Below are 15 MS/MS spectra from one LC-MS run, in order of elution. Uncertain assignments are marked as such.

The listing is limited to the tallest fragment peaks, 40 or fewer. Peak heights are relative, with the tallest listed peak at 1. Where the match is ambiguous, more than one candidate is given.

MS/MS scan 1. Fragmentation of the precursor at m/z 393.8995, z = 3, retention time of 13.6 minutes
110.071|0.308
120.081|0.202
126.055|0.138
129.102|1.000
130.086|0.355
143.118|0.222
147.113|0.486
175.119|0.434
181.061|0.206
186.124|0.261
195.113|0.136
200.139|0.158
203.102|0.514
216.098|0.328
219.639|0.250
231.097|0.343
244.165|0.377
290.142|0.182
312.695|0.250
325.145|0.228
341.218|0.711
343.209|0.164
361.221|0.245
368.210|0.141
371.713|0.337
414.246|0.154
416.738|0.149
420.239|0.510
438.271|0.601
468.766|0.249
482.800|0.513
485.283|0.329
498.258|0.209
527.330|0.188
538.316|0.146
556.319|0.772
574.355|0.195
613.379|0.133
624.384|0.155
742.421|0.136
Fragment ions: 129.102 y1-H2O+ | 130.086 y1-NH3+ | 147.113 y1+ | 195.113 internal-PP | 216.098 b2+ | 219.639 y4++ | 244.165 y2+ | 341.218 y3+ | 371.713 b6++ | 414.246 internal-RKE | 420.239 b7++ | 438.271 y4+ | 468.766 b8++ | 482.800 y8++ | 485.283 b4+ | 527.330 internal-LRKE | 538.316 y9-NH3++ | 613.379 b5+ | 742.421 b6+
Likeliest peptide: SQLRKEPPPK, 0.99
Protein's organism: Bos taurus

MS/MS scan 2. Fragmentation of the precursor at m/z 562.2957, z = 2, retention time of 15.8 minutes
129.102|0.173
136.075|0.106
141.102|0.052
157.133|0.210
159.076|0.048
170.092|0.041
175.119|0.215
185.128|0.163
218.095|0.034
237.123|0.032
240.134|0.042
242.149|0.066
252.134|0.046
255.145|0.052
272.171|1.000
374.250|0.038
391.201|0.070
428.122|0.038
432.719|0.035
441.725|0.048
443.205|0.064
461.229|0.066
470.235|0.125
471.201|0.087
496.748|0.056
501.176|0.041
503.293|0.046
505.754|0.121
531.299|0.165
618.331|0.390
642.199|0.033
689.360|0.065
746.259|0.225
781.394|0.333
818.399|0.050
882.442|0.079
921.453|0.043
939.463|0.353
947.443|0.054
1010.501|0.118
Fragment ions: 136.075 immonium Y | 157.133 a2+ | 159.076 internal-GT | 175.119 y1+ | 185.128 b2+ | 242.149 b3+ | 391.201 y7++ | 432.719 y8-H2O++ | 441.725 y8++ | 461.229 y9-H2O++ | 470.235 y9++ | 496.748 y10-H2O++ | 505.754 y10++ | 531.299 y5+ | 618.331 y6+ | 781.394 y7+ | 882.442 y8+ | 921.453 y9-H2O+ | 939.463 y9+ | 1010.501 y10+
Likeliest peptide: LAGTYSGGNKR, 0.99
Protein's organism: Bos taurus

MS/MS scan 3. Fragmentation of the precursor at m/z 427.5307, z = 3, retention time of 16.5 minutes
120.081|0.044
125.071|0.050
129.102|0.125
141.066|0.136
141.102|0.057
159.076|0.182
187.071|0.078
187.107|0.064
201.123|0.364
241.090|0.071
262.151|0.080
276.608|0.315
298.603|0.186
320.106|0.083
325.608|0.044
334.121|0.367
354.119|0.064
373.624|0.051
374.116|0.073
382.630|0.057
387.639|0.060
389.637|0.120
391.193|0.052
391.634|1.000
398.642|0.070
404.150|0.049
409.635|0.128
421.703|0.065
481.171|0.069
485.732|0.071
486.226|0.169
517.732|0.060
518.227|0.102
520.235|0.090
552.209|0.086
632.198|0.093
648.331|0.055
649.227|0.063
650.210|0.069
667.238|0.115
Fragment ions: 201.123 a2+ | 262.151 y2+ | 391.193 y3+ | 517.732 y8-H2O++ | 518.227 y8-NH3++ | 520.235 y4+ | 648.331 y5+
Likeliest peptide: DLQEM(ox)KEESR, 0.99
Protein's organism: Bos taurus

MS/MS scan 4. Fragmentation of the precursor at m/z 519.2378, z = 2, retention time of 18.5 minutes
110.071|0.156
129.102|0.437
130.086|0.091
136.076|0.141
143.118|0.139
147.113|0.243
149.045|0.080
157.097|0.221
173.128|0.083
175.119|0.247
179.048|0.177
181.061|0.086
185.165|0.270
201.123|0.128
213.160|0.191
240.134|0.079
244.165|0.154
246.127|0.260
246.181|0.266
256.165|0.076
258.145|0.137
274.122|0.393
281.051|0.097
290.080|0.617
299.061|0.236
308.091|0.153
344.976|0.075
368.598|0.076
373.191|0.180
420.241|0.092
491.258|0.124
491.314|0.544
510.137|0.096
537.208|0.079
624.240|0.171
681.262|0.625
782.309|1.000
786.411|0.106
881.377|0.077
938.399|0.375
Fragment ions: 129.102 a2+ | 157.097 b2+ | 175.119 y1+ | 240.134 internal-GVT-H2O | 256.165 b3+ | 258.145 internal-GVT | 537.208 y4+ | 624.240 y5+ | 681.262 y6+ | 782.309 y7+ | 881.377 y8+ | 938.399 y9+
Likeliest peptide: VGVTGSSC(cam)DR, 0.99
Protein's organism: Bos taurus

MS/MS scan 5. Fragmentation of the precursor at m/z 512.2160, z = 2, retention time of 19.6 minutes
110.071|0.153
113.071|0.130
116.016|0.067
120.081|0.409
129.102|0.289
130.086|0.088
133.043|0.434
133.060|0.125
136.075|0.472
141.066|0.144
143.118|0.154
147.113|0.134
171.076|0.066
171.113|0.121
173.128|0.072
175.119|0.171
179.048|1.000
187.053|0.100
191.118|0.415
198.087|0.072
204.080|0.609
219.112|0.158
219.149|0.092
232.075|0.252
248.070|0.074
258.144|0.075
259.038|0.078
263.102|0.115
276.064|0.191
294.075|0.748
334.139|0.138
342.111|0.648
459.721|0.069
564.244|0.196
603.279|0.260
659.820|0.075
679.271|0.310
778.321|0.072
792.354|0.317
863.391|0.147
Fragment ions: 129.102 y1-H2O+ | 130.086 y1-NH3+ | 133.043 a1+ | 147.113 y1+ | 204.080 a2+ | 232.075 b2+ | 258.144 y2-H2O+ | 564.244 y4+ | 679.271 y5+ | 792.354 y6+ | 863.391 y7+
Likeliest peptide: C(cam)ALDC(cam)QEK, 0.99
Protein's organism: Bos taurus

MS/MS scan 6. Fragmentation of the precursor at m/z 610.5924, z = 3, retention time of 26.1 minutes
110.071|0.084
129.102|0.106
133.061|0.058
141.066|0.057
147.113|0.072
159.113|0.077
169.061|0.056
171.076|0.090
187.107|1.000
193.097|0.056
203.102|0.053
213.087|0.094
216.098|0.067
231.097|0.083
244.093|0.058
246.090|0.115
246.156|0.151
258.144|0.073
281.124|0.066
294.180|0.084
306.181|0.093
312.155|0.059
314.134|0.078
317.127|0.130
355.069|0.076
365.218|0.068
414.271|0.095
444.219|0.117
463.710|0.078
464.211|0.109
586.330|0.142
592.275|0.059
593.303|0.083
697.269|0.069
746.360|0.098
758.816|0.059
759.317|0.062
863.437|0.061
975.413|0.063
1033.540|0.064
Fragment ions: 110.071 immonium H | 169.061 b2-NH3+ | 586.330 y5+ | 746.360 y6+ | 758.816 y13++ | 759.317 y13++ isotope
Likeliest peptide: ANQGDEAC(cam)THC(cam)PINSR, 0.60

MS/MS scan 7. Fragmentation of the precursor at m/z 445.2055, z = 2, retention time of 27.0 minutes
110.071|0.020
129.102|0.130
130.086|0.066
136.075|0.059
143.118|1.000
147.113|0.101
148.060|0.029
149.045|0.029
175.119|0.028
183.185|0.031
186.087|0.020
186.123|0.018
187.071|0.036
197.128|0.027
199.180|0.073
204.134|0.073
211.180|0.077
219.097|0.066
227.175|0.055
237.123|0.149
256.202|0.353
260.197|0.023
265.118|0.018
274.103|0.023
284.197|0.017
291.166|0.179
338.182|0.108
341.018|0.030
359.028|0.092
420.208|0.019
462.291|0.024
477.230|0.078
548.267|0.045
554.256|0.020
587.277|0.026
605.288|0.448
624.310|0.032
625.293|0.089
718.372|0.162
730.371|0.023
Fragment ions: 136.075 immonium Y | 175.119 y1+ | 237.123 a2+ | 265.118 b2+ | 338.182 y2+ | 554.256 y4+ | 625.293 y5+
Likeliest peptide: TYATDYR, 0.90
Protein's organism: Bos taurus

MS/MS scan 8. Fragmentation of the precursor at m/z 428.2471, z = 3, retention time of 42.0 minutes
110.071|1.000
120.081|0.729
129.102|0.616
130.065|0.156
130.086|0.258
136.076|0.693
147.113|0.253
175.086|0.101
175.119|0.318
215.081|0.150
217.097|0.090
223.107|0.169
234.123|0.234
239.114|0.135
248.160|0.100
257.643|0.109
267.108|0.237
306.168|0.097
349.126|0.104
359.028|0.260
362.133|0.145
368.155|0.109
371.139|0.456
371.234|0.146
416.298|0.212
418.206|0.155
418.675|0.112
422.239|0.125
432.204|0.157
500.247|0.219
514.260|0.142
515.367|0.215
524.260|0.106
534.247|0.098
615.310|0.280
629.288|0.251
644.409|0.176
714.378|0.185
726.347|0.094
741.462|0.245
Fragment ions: 110.071 immonium H | 120.081 immonium F | 175.119 y1+ | 239.114 a2+ | 267.108 b2+ | 371.234 y6++ | 416.298 y3+ | 422.239 precursor-H2O+++ | 515.367 y4+ | 524.260 b4-H2O+ | 644.409 y5+ | 741.462 y6+
Likeliest peptide: HEKFPEVLKR, 0.99
Protein's organism: Bos taurus

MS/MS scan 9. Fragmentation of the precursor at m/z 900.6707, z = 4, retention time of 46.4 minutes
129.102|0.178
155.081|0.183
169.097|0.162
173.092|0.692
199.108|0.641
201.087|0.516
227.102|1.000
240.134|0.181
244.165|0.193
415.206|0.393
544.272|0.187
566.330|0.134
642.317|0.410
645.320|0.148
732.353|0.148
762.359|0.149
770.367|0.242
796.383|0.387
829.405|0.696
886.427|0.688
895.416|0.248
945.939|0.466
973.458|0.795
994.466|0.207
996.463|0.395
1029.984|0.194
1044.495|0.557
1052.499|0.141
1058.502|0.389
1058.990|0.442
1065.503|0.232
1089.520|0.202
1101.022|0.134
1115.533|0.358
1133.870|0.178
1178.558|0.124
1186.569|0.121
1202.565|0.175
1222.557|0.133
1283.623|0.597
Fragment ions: 129.102 y1-H2O+ | 155.081 internal-GP | 169.097 internal-PA | 173.092 a2+ | 199.108 internal-PT | 201.087 b2+ | 227.102 internal-EP | 240.134 internal-PAA | 244.165 y2+ | 415.206 y9++ | 544.272 y6+ | 642.317 y15++ | 645.320 y7+ | 732.353 y8+ | 762.359 y17-NH3++ | 829.405 y9+ | 886.427 y10+ | 973.458 y11+ | 1044.495 y12+ | 1058.502 y33+++ | 1089.520 y23++ | 1115.533 y13+ | 1133.870 y35+++ | 1186.569 y14+ | 1202.565 y25++ | 1283.623 y15+
Likeliest peptide: AEPEPTEGAEGKPEPPKDAEQEPAAASGPSTGGDAPK, 0.90
Protein's organism: Bos taurus

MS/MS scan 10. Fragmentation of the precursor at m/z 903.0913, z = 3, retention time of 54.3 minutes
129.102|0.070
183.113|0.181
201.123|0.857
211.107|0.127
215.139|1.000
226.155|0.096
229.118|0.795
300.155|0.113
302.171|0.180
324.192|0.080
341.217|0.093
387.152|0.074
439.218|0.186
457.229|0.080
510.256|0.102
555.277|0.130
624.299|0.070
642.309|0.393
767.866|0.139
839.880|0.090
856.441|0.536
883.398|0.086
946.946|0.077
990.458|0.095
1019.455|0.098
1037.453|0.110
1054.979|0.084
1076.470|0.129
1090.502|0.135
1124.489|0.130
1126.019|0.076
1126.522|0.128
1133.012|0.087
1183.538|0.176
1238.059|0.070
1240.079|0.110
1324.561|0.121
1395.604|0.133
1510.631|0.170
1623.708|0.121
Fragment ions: 201.123 a2+ | 211.107 b2-H2O+ | 215.139 y2+ | 226.155 internal-PK | 229.118 b2+ | 300.155 internal-IDA | 302.171 y3+ | 324.192 b3-H2O+ | 387.152 internal-DAAE | 439.218 b4-H2O+ | 457.229 b4+ | 510.256 b5-H2O+ | 555.277 internal-PKEAE | 642.309 internal-PKEAES | 856.441 y8+ | 946.946 y17++ | 990.458 y18++ | 1054.979 y19++ | 1090.502 y20++ | 1126.019 y21++ | 1126.522 y21++ isotope | 1183.538 y22++ | 1238.059 b23-H2O++ | 1240.079 y23++
Likeliest peptide: EVIDAAESPEHKATEEDPKEAESPV, 0.90
Protein's organism: Bos taurus

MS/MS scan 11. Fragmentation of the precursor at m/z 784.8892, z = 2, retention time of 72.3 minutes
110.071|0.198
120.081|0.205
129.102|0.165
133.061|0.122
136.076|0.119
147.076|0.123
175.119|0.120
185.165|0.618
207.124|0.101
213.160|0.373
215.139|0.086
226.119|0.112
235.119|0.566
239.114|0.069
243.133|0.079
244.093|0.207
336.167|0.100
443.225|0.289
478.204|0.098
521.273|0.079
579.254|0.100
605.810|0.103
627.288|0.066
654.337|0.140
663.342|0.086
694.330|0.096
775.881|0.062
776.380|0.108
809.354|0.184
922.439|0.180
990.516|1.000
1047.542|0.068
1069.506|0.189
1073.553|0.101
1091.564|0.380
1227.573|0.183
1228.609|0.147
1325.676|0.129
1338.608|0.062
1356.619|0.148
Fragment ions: 110.071 immonium H | 136.076 immonium Y | 175.119 y1+ | 207.124 internal-PH-CO | 226.119 internal-QP | 235.119 internal-PH | 239.114 internal-HT | 244.093 b2+ | 336.167 internal-PHT | 478.204 b4+ | 579.254 b5+ | 605.810 y10-H2O++ | 654.337 y11-H2O++ | 663.342 y11++ | 775.881 precursor-H2O++ | 776.380 precursor-H2O++ isotope | 990.516 y8+ | 1073.553 y9-H2O+ | 1091.564 y9+ | 1325.676 y11+
Likeliest peptide: DQPHTPAWNAIYR, 0.90
Protein's organism: Bos taurus

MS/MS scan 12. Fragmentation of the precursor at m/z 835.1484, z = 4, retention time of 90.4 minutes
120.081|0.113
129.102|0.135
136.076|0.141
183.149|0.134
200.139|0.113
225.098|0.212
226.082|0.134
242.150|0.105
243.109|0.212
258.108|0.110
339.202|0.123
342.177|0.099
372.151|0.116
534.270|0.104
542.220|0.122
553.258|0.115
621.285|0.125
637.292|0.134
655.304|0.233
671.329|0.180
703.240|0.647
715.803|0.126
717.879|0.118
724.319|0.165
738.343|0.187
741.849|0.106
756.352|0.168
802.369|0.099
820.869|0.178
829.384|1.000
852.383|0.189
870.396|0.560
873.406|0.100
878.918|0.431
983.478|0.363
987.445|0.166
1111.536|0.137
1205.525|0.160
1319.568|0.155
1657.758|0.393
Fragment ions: 129.102 y1-H2O+ | 225.098 b2+ | 242.150 internal-IQ | 243.109 internal-NQ | 258.108 internal-QE | 339.202 internal-PLQ | 342.177 internal-NQV | 372.151 internal-QEN | 534.270 y4+ | 542.220 b5+ | 553.258 y14+++ | 637.292 b6-H2O+ | 655.304 b6+ | 671.329 y5+ | 715.803 y12-NH3++ | 724.319 y12++ | 738.343 b7-H2O+ | 741.849 b13++ | 756.352 b7+ | 802.369 y6+ | 820.869 y14-NH3++ | 829.384 y14++ | 852.383 b8-H2O+ | 870.396 b8+ | 873.406 y7+ | 878.918 y15++ | 983.478 b9+ | 987.445 y8+ | 1111.536 b10+ | 1205.525 y10+ | 1319.568 y11+ | 1657.758 y14+
Likeliest peptide: SHTDTLTNIQENQVVPLQNSMNAMHQQMK, 0.99

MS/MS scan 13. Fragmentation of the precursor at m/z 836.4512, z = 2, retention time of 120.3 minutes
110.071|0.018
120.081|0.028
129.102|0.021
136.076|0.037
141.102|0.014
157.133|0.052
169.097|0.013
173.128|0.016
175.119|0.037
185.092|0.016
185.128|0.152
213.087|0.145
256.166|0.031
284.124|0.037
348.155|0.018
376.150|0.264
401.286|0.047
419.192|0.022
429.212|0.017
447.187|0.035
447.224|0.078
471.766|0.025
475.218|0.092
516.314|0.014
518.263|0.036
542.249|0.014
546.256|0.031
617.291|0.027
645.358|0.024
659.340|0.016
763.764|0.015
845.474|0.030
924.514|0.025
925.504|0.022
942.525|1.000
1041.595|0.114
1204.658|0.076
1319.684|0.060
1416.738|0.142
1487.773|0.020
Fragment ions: 136.076 immonium Y | 141.102 internal-AP-CO | 157.133 a2+ | 169.097 internal-AP | 175.119 y1+ | 185.092 internal-PD-CO | 185.128 b2+ | 213.087 internal-PD | 256.166 b3+ | 284.124 internal-APD | 376.150 internal-PDY | 401.286 y3+ | 447.187 internal-APDY | 471.766 y8++ | 475.218 internal-PDYV | 516.314 y4+ | 542.249 internal-PTVED | 645.358 y5+ | 845.474 y7+ | 924.514 y8-H2O+ | 925.504 y8-NH3+ | 942.525 y8+ | 1041.595 y9+ | 1204.658 y10+ | 1319.684 y11+ | 1416.738 y12+ | 1487.773 y13+
Likeliest peptide: IAAPDYVPTVEDILR, 0.99

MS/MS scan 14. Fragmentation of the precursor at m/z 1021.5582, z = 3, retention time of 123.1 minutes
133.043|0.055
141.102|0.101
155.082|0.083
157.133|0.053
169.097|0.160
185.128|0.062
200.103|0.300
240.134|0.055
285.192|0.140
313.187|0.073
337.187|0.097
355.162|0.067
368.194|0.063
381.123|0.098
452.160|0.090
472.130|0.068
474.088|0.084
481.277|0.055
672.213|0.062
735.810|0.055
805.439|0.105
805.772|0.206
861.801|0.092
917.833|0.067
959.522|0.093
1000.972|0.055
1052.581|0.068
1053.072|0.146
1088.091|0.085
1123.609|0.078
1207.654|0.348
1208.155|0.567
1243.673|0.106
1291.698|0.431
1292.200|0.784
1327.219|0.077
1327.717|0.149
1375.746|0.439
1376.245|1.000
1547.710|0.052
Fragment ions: 133.043 immonium C(cam) | 200.103 b3+ | 240.134 internal-APA | 285.192 a4+ | 313.187 b4+ | 337.187 internal-PAPA | 481.277 b6+ | 1052.581 y20++ | 1088.091 y21++ | 1123.609 y22++ | 1207.654 y24++ | 1208.155 y24++ isotope | 1291.698 y26++ | 1292.200 y26++ isotope | 1327.219 y27++ | 1327.717 y27++ isotope | 1375.746 y28++ | 1376.245 y28++ isotope
Likeliest peptide: AGALPAPAPAAASVSC(cam)LLGAPGGPRPQLELPR, 0.90
Protein's organism: Bos taurus

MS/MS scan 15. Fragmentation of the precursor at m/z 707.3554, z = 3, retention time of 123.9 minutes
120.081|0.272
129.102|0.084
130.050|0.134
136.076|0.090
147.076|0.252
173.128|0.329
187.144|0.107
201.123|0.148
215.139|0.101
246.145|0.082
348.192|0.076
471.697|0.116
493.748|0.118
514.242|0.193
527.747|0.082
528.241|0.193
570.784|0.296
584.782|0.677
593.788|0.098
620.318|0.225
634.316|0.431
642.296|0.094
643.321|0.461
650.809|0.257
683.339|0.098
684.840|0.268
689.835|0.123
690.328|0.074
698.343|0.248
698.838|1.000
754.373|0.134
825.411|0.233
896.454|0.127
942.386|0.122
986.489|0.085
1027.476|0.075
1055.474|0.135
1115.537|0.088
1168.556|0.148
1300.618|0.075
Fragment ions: 120.081 immonium F | 129.102 y1-H2O+ | 173.128 a2+ | 201.123 b2+ | 348.192 b3+ | 683.339 y6+ | 754.373 y7+ | 825.411 y8+
Likeliest peptide: TVFVQEFTETIAANSTFSK, 0.90
Protein's organism: Bos taurus

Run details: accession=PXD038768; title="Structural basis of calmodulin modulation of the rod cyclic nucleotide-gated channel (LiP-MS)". The material is from Bos taurus. Rod outer segments in LiP buffer, calmodulin titration, 5 min proteinase K or water, boiled, deoxycholate, TCEP/iodoacetamide, trypsin/Lys-C, C18 cleanup; Easy-nLC 1200 C18 120 min gradient, Orbitrap Exploris 480, 41-window DIA; pooled DDA for library. The sample: material: rod outer segment membranes. Digestion: trypsin. Instrument used: Orbitrap Exploris 480. Fragmentation used: HCD.